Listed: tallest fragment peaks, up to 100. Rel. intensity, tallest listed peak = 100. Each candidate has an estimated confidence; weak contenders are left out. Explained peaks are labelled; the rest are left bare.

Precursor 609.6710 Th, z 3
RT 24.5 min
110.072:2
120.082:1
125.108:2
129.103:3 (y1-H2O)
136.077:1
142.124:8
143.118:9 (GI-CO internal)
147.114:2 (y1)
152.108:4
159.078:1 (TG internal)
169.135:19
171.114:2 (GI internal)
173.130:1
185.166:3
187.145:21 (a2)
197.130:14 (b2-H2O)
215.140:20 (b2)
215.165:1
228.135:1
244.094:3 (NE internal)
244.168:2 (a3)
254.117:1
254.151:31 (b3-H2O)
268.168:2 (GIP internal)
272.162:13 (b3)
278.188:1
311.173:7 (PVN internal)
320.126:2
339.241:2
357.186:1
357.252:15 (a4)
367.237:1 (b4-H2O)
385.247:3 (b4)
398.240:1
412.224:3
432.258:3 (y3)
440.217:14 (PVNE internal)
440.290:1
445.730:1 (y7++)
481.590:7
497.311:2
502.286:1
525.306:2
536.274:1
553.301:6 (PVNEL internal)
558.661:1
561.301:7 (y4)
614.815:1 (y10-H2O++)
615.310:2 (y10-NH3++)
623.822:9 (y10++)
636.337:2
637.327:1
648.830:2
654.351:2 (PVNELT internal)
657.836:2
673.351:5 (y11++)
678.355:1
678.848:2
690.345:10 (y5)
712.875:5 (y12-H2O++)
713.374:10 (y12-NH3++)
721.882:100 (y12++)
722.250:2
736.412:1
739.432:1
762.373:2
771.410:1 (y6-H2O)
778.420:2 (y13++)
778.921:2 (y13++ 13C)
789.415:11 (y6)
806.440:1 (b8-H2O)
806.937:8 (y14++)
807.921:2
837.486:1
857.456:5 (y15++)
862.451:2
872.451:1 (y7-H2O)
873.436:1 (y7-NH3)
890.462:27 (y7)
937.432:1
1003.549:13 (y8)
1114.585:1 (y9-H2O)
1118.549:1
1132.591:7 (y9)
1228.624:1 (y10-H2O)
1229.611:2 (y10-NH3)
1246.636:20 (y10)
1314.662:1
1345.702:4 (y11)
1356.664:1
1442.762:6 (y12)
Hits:
* LTGIPVNELTVEEREK | 99%
Elemental formula: C79H135N21O28; Theoretical neutral mass: 1825.9785 Da; Error: +6.9 ppm; Matched intensity: 82%; Bonds covered: 14 of 15; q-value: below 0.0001; Residues the ladder does not order: R14-E15

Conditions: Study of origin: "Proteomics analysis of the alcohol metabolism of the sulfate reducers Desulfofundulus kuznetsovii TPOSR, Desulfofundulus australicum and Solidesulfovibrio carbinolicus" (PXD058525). Sample conditions: material: cells; genotype: wild type; treatment: electron donor: ethanol; dose: 20 mM; medium: sulfate basal medium with cobalt and vitamin B12; time: mid-exponential phase. enzyme=trypsin. MS instrument: Orbitrap Exploris 480 | fragmentation: HCD.